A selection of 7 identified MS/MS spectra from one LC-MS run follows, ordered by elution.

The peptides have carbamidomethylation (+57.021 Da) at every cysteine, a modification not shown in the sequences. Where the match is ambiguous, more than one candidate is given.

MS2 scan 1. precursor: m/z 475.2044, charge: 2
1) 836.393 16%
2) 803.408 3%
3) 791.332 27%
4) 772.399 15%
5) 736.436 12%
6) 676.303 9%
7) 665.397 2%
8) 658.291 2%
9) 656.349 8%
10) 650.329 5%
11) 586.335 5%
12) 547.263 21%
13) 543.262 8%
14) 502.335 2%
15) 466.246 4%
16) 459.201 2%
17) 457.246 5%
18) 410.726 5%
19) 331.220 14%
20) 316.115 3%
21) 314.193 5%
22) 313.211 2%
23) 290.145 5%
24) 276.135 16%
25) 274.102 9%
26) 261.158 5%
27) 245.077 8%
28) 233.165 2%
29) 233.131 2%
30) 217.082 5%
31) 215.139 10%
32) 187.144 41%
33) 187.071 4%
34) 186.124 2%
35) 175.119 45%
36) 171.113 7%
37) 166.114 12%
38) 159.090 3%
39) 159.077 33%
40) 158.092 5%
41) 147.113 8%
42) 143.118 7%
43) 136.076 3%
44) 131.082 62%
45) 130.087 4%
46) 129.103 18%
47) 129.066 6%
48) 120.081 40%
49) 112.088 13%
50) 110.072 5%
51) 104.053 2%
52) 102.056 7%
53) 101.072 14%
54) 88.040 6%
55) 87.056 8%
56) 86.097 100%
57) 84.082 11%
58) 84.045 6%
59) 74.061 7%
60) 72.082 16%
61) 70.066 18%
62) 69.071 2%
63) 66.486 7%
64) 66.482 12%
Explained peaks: y1 = 175.119; y2 = 290.145; y4 = 547.263; y5 = 676.303; y6 = 791.332; b2 = 159.077; b3 = 274.102; y1-NH3 = 158.092; y3-NH3 = 459.201; y5-H2O = 658.291; a2 = 131.082; int ADE = 316.115; imm E-H2O = 84.045; imm D = 88.040; imm E = 102.056; imm R-NH3 = 112.088; imm W = 159.090
Proposed sequence: SADEAWDR
Chance of being right: 0.99
Formula: C39H56N12O16; Bonds covered: 5 of 7; Source protein: DUF1523 family protein (Pden_3896, A1B8W8); Protein positions: 186-193; Species: Paracoccus denitrificans

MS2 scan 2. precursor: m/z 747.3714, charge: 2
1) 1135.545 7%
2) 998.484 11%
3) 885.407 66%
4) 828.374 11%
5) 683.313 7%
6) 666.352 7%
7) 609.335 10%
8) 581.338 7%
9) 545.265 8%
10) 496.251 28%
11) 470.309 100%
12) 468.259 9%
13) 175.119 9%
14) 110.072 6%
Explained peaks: y1 = 175.119; y5 = 545.265; y8 = 828.374; y9 = 885.407; y10 = 998.484; y11 = 1135.545; b5 = 496.251; b6 = 609.335; b7 = 666.352; a6 = 581.338; imm H = 110.072
Proposed sequence: VSTAHLGPADESGPR
Chance of being right: 0.90
Formula: C62H100N20O23; Bonds covered: 6 of 14; Source protein: Chaperone protein ClpB (clpB, A1AY35); Protein positions: 857-871; Species: Paracoccus denitrificans

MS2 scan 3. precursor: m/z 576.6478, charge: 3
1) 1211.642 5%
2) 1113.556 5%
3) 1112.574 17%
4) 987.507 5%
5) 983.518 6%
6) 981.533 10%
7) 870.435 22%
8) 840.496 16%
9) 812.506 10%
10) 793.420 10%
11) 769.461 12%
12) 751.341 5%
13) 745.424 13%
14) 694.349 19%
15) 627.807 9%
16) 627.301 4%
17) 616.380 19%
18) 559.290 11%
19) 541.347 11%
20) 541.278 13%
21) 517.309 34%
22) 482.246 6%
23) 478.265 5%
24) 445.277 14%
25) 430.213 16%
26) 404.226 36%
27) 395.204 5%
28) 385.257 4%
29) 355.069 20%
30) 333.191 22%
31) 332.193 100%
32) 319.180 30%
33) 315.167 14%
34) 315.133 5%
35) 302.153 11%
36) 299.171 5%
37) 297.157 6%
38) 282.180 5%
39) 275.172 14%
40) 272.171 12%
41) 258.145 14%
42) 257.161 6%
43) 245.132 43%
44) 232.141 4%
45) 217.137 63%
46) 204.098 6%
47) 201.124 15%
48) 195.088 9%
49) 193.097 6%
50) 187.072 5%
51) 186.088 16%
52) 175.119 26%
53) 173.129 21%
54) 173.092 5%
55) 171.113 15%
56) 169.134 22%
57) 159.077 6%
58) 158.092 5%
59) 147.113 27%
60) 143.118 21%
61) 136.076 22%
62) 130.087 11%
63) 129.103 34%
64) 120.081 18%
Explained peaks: y1 = 175.119; y2 = 232.141; y3 = 333.191; y4 = 404.226; y5 = 517.309; y6 = 616.380; y7 = 745.424; b2 = 201.124; b8 = 870.435; b9 = 983.518; b11 = 1211.642; y1-NH3 = 158.092; y8-H2O = 840.496; a2 = 173.129
Proposed sequence: LSTRPEEGIEVIATGR
Chance of being right: 0.99
Formula: C73H126N22O26; Bonds covered: 9 of 15; Source protein: Exodeoxyribonuclease 7 large subunit (xseA, A1B9A0); Protein positions: 75-90; Species: Paracoccus denitrificans

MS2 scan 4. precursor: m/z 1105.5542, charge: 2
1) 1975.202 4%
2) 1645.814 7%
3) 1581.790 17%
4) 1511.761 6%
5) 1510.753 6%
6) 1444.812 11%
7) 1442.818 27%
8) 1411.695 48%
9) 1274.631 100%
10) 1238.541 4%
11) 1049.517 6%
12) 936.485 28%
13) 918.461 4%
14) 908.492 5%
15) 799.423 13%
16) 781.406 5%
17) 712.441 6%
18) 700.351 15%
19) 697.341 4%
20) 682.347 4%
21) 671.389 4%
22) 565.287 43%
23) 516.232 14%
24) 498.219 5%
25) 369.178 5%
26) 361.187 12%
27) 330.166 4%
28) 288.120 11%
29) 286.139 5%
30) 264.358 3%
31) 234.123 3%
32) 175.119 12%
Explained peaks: y1 = 175.119; y4 = 565.287; y10 = 1049.517; y12 = 1274.631; y13 = 1411.695; y14 = 1510.753; y15 = 1581.790; b3 = 288.120; b5 = 516.232; b7 = 700.351; b8 = 799.423; b9 = 936.485; b17 = 1645.814; y13-H2O^2 = 697.341; b4-H2O = 369.178; b5-H2O = 498.219; b7-H2O = 682.347; b8-H2O = 781.406; b9-H2O = 918.461; int ETV = 330.166; y14 isotope = 1511.761
Proposed sequence: GETVEIAVHPQGAGLADFGWR
Chance of being right: 0.90
Formula: C99H148N28O30; Bonds covered: 9 of 20; Source protein: HutD family protein (Pden_0325, A1AYU5); Protein positions: 21-41; Species: Paracoccus denitrificans

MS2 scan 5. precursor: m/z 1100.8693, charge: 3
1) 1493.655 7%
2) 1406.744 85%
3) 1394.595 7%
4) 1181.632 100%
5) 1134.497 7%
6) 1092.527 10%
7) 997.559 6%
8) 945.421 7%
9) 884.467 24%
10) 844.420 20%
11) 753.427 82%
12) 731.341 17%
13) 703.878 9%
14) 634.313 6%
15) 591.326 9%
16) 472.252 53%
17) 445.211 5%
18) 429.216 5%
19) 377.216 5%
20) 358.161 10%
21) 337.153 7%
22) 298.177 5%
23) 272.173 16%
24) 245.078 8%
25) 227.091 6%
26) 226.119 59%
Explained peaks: y4 = 472.252; y7 = 753.427; y7^2 = 377.216; y8 = 884.467; y9 = 997.559; y11 = 1181.632; y11^2 = 591.326; y13 = 1406.744; y13^2 = 703.878; b4 = 445.211; b7 = 731.341; b8 = 844.420; int QP = 226.119; int DE = 245.078; int PSL = 298.177; int LDE = 358.161; int PSLM = 429.216
Proposed sequence: LMAESQAICEYLDEIQPQPSLMPALPAER
Chance of being right: 0.90
Formula: C143H230N36O47S3; Bonds covered: 9 of 28; Source protein: Glutathione S-transferase, N-terminal domain (Pden_2289, A1B4D6); Protein positions: 90-118; Species: Paracoccus denitrificans

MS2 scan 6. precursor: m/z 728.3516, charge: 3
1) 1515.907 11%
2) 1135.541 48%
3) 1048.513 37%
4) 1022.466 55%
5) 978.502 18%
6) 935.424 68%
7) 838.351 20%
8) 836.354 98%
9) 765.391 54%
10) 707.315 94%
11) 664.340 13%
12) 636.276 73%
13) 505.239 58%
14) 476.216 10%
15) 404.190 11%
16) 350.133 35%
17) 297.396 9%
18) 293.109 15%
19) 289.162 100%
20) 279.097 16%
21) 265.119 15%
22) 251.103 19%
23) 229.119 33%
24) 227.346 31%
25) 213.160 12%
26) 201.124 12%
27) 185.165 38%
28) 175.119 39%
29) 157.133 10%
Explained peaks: y1 = 175.119; y2 = 289.162; y3 = 404.190; y4 = 505.239; y5 = 636.276; y6 = 707.315; y7 = 836.354; y8 = 935.424; y9 = 1048.513; b2 = 293.109; b3 = 350.133; b8 = 838.351; b10 = 1022.466; b11 = 1135.541; a2 = 265.119; int IV-CO = 185.165; int VE-CO = 201.124; int IV = 213.160; int VE = 229.119
Proposed sequence: YEGYGPNGIAIIVEAMTDNR
Chance of being right: 0.99
Formula: C95H147N25O32S; Bonds covered: 13 of 19; Source protein: Probable transcriptional regulatory protein Pden_1905 (Pden_1905, A1B3A6); Protein positions: 86-105; Species: Paracoccus denitrificans

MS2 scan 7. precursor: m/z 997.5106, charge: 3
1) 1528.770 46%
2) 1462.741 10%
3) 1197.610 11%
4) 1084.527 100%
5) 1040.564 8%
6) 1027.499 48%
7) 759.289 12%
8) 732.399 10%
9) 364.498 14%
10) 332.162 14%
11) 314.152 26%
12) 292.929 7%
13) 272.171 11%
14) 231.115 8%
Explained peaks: y2 = 272.171; y9 = 1027.499; y10 = 1084.527; y11 = 1197.610; y14 = 1528.770; b2 = 231.115; b3 = 332.162; b14 = 1462.741; b3-H2O = 314.152
Proposed sequence: MVTVGVETGILTNFPSFIGPEEASELPR
Chance of being right: 0.90
Formula: C134H212N32O43S; Bonds covered: 7 of 27; Source protein: Beta-lactamase domain protein (Pden_2228, A1B476); Protein positions: 266-293; Species: Paracoccus denitrificans

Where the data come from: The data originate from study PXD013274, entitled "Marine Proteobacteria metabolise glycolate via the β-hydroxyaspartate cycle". The analysed material came from Paracoccus denitrificans PD1222. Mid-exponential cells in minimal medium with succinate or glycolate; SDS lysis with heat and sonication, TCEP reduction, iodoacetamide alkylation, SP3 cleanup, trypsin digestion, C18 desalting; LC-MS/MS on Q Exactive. Peptides were produced with trypsin as the protease. Spectra were acquired on Q Exactive.